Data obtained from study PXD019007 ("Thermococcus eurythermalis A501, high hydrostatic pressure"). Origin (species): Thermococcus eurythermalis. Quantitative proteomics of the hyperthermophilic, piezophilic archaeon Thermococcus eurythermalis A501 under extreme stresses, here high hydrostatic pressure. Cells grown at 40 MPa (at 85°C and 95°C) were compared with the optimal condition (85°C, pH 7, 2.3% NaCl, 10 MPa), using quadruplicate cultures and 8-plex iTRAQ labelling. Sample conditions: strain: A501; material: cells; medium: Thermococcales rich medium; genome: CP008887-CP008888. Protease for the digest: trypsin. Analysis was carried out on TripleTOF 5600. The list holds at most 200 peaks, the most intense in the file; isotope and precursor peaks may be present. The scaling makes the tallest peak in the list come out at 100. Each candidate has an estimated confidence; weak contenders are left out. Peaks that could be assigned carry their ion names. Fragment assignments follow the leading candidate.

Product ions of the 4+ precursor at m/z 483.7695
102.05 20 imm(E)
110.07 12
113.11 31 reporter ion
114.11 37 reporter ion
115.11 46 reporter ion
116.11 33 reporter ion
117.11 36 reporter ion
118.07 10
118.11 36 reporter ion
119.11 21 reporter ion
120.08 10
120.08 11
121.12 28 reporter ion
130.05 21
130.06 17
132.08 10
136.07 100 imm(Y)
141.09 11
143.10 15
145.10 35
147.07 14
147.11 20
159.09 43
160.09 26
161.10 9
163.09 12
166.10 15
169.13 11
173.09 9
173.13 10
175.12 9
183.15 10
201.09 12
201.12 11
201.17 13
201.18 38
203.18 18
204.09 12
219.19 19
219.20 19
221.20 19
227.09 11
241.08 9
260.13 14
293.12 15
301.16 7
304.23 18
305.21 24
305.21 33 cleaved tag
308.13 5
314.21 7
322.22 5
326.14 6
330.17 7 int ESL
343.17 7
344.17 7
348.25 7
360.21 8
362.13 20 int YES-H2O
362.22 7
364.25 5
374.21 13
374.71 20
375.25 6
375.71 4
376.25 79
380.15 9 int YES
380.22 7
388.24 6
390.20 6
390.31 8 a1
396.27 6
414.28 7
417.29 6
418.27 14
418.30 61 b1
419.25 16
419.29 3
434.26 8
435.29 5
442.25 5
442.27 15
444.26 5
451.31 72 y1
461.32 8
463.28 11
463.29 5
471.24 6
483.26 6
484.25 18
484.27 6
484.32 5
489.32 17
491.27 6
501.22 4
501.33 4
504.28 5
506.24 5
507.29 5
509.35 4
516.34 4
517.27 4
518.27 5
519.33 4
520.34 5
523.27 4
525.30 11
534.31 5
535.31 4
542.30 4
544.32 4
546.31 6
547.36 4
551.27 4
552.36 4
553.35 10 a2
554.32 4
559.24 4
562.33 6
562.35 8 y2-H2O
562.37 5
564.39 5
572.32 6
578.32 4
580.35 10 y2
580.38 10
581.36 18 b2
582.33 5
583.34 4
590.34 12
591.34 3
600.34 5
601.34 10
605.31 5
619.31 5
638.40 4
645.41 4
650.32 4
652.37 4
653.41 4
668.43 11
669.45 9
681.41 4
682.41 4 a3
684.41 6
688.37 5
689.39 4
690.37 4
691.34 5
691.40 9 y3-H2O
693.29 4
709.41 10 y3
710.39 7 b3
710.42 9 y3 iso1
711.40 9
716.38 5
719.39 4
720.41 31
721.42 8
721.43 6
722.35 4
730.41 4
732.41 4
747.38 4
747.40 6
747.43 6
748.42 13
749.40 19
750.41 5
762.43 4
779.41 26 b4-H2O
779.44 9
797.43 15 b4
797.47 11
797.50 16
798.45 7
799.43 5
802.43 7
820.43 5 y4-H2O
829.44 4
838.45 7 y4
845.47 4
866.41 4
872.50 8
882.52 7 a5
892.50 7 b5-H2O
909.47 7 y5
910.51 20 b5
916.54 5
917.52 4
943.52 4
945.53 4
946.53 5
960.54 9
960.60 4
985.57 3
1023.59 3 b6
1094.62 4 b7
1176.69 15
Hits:
- (+304.21)-IYESLIAEEEK(+304.21) | 90%
Calculated mass: 1931.0713 Da; Precursor mass error: -11.6 ppm; Bond coverage: 10 of 10; Source protein: site-specific DNA-methyltransferase (adenine-specific) (TEU_02250, A0A097QS01); Residues: 425-435